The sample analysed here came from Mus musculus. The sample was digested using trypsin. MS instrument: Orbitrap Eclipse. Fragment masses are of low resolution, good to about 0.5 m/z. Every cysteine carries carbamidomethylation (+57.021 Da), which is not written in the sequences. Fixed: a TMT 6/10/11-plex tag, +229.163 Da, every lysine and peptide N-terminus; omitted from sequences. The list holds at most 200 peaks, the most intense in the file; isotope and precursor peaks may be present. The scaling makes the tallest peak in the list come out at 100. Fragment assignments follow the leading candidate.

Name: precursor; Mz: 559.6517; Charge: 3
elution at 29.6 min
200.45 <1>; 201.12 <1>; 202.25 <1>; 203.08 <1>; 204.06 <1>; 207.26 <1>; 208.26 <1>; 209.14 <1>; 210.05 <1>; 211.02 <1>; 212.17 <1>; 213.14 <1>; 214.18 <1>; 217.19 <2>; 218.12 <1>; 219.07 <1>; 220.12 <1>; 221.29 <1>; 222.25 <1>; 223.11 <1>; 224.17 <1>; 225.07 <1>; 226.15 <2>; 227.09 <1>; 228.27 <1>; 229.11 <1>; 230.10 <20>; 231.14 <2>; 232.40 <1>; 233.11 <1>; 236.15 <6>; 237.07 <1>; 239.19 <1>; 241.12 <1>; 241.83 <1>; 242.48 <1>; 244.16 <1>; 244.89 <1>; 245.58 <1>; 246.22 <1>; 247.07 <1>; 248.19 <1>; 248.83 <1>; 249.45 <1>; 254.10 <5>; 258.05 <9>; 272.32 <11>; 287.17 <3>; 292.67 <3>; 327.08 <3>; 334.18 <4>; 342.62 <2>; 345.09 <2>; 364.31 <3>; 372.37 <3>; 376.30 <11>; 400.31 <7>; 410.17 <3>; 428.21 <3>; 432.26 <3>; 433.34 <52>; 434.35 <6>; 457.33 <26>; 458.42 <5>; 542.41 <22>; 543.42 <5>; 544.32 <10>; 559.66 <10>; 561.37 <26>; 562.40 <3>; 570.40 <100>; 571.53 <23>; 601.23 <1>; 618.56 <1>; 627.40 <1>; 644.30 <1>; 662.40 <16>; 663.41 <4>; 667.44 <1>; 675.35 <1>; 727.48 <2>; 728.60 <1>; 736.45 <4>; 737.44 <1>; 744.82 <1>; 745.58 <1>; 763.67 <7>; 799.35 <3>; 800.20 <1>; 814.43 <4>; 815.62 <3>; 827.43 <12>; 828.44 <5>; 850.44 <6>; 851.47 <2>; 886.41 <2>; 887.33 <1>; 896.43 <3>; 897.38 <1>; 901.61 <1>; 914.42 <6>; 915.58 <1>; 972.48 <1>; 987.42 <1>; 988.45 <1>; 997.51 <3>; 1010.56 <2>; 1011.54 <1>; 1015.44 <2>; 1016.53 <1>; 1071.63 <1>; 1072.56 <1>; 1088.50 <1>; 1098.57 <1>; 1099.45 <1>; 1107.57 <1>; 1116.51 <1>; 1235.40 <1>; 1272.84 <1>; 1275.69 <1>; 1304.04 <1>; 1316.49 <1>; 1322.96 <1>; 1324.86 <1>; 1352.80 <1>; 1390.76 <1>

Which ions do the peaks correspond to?
y1 = 376.30, y2 = 433.34, y4 = 662.40, y6 = 850.44, b1 = 287.17, b2 = 400.31, b3 = 457.33, b4 = 570.40, b6 = 827.43, b7 = 914.42, y3-NH3 = 544.32, y3-H2O^2 = 272.32, b7-H2O = 896.43, b8-H2O = 997.51, a2 = 372.37, a4 = 542.41, y2+i = 434.35, b3+i = 458.42, b4+i = 571.53, y4+i = 663.41, b6+i = 828.44, y6+i = 851.47, b7-H2O+i = 897.38, b7+i = 915.58

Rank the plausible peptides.
1. GIGLPCSTTQGK (prob. 99%)

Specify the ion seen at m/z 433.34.
Identity of m/z 433.34: y2 - the last 2 residues (GK), charge 1+.

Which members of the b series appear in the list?
b1, b2, b3, b4, b6 and b7.

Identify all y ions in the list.
y1, y2, y4 and y6.

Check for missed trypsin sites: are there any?
It has none.